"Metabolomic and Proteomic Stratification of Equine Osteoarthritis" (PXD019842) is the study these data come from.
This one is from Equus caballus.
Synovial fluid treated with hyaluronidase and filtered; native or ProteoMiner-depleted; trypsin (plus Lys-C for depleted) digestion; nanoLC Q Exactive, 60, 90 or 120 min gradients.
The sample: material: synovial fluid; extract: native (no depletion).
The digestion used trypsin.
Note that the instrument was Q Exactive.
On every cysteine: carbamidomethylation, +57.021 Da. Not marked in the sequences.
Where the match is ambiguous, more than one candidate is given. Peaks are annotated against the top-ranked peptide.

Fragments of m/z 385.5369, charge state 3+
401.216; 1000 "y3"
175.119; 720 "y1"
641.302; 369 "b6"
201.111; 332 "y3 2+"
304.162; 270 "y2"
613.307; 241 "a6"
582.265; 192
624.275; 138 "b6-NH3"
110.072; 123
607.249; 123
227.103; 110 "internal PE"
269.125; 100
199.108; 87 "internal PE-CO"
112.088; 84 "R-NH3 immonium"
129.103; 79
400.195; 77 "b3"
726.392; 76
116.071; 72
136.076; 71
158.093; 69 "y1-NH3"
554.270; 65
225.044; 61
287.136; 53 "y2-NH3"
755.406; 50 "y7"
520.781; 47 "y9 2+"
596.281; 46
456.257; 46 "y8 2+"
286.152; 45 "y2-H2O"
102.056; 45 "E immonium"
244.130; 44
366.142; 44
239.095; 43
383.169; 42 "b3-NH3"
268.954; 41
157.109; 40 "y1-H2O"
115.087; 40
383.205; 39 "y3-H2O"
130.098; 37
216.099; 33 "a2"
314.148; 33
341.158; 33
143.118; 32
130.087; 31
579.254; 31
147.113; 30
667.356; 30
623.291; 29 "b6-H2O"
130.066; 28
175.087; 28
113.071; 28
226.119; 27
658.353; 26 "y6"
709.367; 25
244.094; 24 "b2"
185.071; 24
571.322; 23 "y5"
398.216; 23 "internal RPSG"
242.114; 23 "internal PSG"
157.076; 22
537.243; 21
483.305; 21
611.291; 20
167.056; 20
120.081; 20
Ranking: {"NERPSGIPER": 0.99}
Modifications: none; Calculated monoisotopic mass: 1153.5840 Da; Precursor mass error: +4.2 ppm; Bonds covered: 9 of 9; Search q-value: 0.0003; Precursor neutral mass: 1153.589 Da